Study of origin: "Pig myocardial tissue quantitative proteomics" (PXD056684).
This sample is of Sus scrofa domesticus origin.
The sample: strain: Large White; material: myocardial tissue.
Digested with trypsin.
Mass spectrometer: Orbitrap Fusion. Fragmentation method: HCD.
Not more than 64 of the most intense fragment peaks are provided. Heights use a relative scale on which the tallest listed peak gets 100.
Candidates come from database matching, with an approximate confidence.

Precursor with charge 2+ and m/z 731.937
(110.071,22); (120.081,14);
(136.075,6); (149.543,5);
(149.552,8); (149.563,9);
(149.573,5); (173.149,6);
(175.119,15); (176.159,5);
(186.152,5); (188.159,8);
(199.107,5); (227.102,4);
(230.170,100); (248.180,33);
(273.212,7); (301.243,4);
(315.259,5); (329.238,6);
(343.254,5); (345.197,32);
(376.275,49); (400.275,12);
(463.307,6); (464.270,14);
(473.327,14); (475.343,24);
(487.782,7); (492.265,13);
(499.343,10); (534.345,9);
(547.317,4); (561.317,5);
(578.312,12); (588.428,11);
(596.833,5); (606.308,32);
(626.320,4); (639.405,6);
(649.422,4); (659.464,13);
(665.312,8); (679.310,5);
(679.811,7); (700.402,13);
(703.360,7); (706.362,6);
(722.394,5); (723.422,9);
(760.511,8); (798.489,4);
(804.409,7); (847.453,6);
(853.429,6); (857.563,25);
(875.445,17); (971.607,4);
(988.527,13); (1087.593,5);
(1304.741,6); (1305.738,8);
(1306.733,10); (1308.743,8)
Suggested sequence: [TMT6plex]-DFNPTAIVK[TMT6plex]
Probability: 0.99
Other possibilities: none found
Formula: C62[13C]8H113N13[15N]2O18; Intensity explained: 56%; Bond coverage: 8 of 8; Measured neutral mass: 1461.859 Da; Stretches of unproven order: none
Fragment ions:
ion	m/z
immonium F	120.08
internal-PT	199.11
cleaved tag	230.17
b1	345.20
y1	376.28
a2	464.27
y2	475.34
b2	492.27
a3	578.31
y3	588.43
b3	606.31
y4	659.46
b4	703.36
parent-NH3 2+	723.42
y5	760.51
b5	804.41
a6	847.45
y6	857.56
b6	875.45
y7	971.61
b7	988.53
b8	1087.59